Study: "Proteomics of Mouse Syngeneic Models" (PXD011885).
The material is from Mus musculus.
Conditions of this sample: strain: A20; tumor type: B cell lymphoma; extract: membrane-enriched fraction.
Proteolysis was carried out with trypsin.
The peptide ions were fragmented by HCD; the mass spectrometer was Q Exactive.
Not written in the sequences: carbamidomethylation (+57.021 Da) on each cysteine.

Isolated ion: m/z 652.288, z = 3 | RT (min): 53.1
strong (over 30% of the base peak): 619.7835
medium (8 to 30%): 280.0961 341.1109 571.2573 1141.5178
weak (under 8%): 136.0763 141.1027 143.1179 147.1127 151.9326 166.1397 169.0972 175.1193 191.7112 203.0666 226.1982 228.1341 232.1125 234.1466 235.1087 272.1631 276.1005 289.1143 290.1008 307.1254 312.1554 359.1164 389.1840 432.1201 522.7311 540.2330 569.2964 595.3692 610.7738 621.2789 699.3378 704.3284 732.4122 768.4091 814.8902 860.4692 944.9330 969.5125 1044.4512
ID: DSSCVPAPPTEDHCGVAR (0.90)
Mods: only the fixed ones | Molecular formula: C78H123N25O30S2 | Theoretical neutral mass: 1953.8309 Da | Explained intensity: 63% | Cleavages seen: 7 of 17 | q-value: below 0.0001 | Taxon: Mus musculus | Measured neutral mass: 1953.842 Da | Residues the ladder does not order: D1-S2, C4-A7, T10-D12, H13-A17
Peak identities:
* 141.1027 = int. PA-28
* 169.0972 = int. PA
* 175.1193 = y(1)
* 203.0666 = b(2)
* 228.1341 = int. GVA
* 290.1008 = b(3)
* 432.1201 = b(4)-18
* 522.7311 = y(9)(2+)
* 540.2330 = int. PPTED
* 571.2573 = y(10)(2+)
* 610.7738 = y(11)-18(2+)
* 619.7835 = y(11)(2+)
* 699.3378 = y(6)
* 1044.4512 = y(9)
* 1141.5178 = y(10)